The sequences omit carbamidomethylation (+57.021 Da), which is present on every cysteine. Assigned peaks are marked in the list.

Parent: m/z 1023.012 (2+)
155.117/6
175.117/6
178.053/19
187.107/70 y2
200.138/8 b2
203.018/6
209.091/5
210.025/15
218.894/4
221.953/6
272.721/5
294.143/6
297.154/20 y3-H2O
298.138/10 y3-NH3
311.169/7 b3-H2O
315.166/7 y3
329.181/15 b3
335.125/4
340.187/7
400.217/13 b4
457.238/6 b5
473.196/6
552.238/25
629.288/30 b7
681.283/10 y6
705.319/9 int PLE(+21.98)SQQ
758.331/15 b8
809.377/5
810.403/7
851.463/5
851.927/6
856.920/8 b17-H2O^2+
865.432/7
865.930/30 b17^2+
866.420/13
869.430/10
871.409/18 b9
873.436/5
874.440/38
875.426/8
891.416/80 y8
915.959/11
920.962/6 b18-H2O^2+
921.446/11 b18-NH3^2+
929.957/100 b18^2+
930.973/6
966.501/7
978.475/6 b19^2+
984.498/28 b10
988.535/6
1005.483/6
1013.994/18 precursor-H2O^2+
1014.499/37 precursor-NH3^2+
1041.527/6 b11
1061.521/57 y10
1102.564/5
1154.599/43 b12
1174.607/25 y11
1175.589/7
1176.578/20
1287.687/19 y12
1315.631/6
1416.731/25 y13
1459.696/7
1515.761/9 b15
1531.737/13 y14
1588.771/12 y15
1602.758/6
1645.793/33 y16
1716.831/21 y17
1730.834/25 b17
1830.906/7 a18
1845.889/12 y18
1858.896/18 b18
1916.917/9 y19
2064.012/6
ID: KAEAGGDELLGLPLESQQPA and a sodium ion in place of a proton (+21.982 Da), position not fixed by the fragments - 90%
Observed mass: 2044.009 Da

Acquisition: The specimen is from Arabidopsis thaliana. Cleavage enzyme: trypsin. Spectra from Q Exactive.